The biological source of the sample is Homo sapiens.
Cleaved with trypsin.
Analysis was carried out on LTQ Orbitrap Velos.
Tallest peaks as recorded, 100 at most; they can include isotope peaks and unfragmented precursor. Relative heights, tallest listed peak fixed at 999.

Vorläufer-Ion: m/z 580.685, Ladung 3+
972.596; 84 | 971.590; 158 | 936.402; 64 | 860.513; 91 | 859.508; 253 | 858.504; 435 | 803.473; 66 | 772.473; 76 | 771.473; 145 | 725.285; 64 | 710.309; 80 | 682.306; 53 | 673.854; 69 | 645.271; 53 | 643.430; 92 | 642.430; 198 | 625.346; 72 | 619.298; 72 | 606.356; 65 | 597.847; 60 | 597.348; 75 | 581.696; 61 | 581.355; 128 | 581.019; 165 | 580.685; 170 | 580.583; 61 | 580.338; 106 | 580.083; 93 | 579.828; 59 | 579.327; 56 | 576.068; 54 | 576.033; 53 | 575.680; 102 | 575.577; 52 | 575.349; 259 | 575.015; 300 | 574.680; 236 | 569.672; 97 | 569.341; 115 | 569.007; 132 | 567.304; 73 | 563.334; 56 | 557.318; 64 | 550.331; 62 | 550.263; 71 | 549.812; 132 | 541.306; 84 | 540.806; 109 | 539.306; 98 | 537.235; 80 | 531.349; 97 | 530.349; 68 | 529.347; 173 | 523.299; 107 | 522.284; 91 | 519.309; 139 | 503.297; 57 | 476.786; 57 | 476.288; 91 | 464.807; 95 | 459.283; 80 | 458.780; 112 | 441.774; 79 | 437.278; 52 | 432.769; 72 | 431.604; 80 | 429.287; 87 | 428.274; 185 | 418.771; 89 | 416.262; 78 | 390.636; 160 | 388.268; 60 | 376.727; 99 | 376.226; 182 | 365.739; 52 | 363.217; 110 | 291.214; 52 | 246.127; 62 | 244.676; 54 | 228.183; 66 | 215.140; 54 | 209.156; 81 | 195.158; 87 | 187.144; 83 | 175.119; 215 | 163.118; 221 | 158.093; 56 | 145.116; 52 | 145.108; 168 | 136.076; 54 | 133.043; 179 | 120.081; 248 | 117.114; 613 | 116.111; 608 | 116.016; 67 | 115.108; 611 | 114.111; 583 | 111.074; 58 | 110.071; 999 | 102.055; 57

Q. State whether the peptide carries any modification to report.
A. Yes. Present: an iTRAQ 4-plex tag on the N-terminus and an iTRAQ 4-plex tag on K1.

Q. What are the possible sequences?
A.
#1 (+144.10)-K(+144.10)NHTLSELLQLR, 99%

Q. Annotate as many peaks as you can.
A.
- 102.055: imm. E
- 110.071: imm. H
- 111.074: imm. H 13C
- 114.111: reporter
- 115.108: reporter
- 116.111: reporter
- 117.114: reporter
- 158.093: y(1)-NH3
- 175.119: y(1)
- 187.144: internal TL-CO
- 209.156: b(1) 2+
- 215.140: internal TL
- 376.226: b(4)-H2O 2+
- 376.727: b(4)-H2O 2+ 13C
- 416.262: y(3)
- 432.769: b(5)-H2O 2+
- 441.774: b(5) 2+
- 476.288: b(6)-H2O 2+
- 476.786: b(6)-H2O 2+ 13C
- 529.347: y(4)
- 530.349: y(4) 13C
- 531.349: b(2)
- 540.806: b(7)-H2O 2+
- 541.306: b(7)-H2O 2+ 13C
- 549.812: b(7) 2+
- 574.680: p-H2O 3+
- 575.015: p-NH3 3+
- 575.349: p-NH3 3+ 13C
- 575.680: p-NH3 3+ 13C2
- 580.685: p 3+
- 581.019: p 3+ 13C
- 581.355: p 3+ 13C2
- 597.348: b(8)-H2O 2+
- 597.847: b(8)-H2O 2+ 13C
- 606.356: b(8) 2+
- 642.430: y(5)
- 643.430: y(5) 13C
- 771.473: y(6)
- 772.473: y(6) 13C
- 858.504: y(7)
- 859.508: y(7) 13C
- 860.513: y(7) 13C2
- 971.590: y(8)
- 972.596: y(8) 13C

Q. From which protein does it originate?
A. E3 ubiquitin-protein ligase TRIM47 (TRIM47, Q96LD4), residues 69 to 80.

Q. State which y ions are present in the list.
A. y1, y3, y4, y5, y6, y7 and y8.

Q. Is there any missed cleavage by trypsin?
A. Yes, 1; the enzyme did not cut after K1.

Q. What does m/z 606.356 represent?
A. m/z 606.356 is b(8) 2+: the first 8 residues (KNHTLSEL), charge 2+.